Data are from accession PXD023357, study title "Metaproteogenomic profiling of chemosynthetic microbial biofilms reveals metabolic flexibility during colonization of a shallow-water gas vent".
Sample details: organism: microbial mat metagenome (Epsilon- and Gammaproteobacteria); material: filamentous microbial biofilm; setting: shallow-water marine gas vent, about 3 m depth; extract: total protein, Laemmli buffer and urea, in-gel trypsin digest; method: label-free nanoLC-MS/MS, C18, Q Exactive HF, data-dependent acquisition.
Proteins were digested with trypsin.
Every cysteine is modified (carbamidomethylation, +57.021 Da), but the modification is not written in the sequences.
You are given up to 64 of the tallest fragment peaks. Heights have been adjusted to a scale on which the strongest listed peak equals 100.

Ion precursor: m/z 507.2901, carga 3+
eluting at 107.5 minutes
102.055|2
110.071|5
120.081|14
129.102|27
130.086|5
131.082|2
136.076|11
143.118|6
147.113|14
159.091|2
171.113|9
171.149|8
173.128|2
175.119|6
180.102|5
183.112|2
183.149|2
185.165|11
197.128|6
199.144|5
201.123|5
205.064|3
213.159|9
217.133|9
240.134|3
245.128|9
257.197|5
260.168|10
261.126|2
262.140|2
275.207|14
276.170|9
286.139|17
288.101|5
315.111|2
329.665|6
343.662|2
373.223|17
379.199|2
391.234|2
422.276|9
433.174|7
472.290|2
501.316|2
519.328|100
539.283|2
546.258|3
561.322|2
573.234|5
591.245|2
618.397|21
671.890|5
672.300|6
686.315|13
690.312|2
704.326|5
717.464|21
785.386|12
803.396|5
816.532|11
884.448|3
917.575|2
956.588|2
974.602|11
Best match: IGDLM(+15.99)GTVVVPFKK
Confidence: 0.99
Modified residues: oxidation on M5
Molecular formula: C70H118N16O19S
Mass error: +0.3 ppm
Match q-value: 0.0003
Neutral mass: 1518.848 Da
Explained peaks:
- 120.081: immonium F
- 129.102: y1-H2O
- 130.086: y1-NH3
- 143.118: a2
- 147.113: y1
- 171.113: b2
- 171.149: int VV-CO
- 173.128: int TV-CO
- 183.112: int TV-H2O
- 197.128: int VP
- 199.144: int VV
- 201.123: int TV
- 205.064: int M(+15.99)G
- 217.133: int PF-CO
- 245.128: int PF
- 257.197: y2-H2O
- 260.168: y4^2+
- 261.126: int LM(+15.99)
- 275.207: y2
- 276.170: int FK
- 286.139: b3
- 373.223: int PFK
- 422.276: y3
- 433.174: int GDLM(+15.99)
- 472.290: int VPFK
- 501.316: y4-H2O
- 519.328: y4
- 539.283: b6-CH4SO
- 546.258: b5
- 561.322: y10^2+
- 618.397: y5
- 686.315: b7-H2O
- 704.326: b7
- 717.464: y6
- 785.386: b8-H2O
- 803.396: b8
- 816.532: y7
- 884.448: b9-H2O
- 917.575: y8
- 956.588: y9-H2O
- 974.602: y9